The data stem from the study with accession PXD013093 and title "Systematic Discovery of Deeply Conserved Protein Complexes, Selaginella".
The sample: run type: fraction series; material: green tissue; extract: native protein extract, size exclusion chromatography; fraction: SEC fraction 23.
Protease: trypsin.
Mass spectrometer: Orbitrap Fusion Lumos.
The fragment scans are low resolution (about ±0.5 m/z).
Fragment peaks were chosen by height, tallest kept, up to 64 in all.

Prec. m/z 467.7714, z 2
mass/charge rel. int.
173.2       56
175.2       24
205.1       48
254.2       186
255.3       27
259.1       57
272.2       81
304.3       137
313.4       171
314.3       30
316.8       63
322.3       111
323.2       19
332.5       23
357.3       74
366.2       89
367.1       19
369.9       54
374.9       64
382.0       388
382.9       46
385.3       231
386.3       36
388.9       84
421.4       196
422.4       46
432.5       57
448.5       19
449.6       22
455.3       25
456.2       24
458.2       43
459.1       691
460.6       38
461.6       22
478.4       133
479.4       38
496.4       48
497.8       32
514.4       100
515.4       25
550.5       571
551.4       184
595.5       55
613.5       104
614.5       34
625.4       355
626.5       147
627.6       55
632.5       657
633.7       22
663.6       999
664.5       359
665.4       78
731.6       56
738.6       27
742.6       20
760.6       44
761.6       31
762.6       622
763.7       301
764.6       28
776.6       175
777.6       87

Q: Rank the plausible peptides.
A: ATVLEVFR 99%

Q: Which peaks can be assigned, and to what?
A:
  175.2 y1
  322.3 y2
  421.4 y3
  550.5 y4
  663.6 y5
  762.6 y6
  382.0 y6++
  173.2 b2
  272.2 b3
  385.3 b4
  514.4 b5
  613.5 b6
  760.6 b7
  304.3 y2-H2O
  254.2 b3-H2O
  496.4 b5-H2O
  595.5 b6-H2O
  357.3 a4
  459.1 precursor-H2O++
  386.3 b4 isotope
  422.4 y3 isotope
  515.4 b5 isotope
  551.4 y4 isotope
  614.5 b6 isotope
  664.5 y5 isotope
  763.7 y6 isotope

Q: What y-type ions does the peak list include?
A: y1, y2, y3, y4, y5 and y6.

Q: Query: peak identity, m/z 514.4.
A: For m/z 514.4, the assignment is b5: the first 5 residues (ATVLE), charge 1+.

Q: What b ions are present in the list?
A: b2, b3, b4, b5, b6 and b7.

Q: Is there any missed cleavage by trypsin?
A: None present.